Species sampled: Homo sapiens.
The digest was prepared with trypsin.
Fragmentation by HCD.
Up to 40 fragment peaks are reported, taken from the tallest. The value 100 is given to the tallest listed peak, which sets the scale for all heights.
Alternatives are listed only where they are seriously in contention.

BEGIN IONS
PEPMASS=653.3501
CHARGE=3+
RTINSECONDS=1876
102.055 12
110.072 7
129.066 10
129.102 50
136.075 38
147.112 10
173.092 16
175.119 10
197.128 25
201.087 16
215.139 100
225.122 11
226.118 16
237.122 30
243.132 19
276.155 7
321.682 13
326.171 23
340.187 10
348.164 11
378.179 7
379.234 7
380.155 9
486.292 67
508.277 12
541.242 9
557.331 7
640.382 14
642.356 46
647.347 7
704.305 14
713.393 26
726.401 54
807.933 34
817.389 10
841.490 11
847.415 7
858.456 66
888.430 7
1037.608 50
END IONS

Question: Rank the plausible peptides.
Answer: EITYGN[+0.9840]NKPVKAPLQER
Certainty: 90%
Other possibilities: EITYGNN[+0.9840]KPVKAPLQER (prob. 10%)

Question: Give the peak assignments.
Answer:
215.139,a2
858.456,y15^2
726.401,y13^2
1037.608,y9
642.356,y5
136.075,imm Y
807.933,y14^2
713.393,y6
197.128,internal-PV
326.171,b3-H2O
243.132,b2
640.382,y11^2
321.682,y5^2
102.055,a1
841.490,y7
225.122,b2-H2O
175.119,y1
647.347,p-H2O^3

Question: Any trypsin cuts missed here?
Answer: Count: 1. Location: after K11.

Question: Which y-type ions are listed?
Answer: y1, y5, y6, y7, y9, y11, y13, y14 and y15.

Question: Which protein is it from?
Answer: Acrosin (ACR, P10323), residues 107 to 123.

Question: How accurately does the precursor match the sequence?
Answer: The calculated m/z is 653.3496, so the error is +0.8 ppm.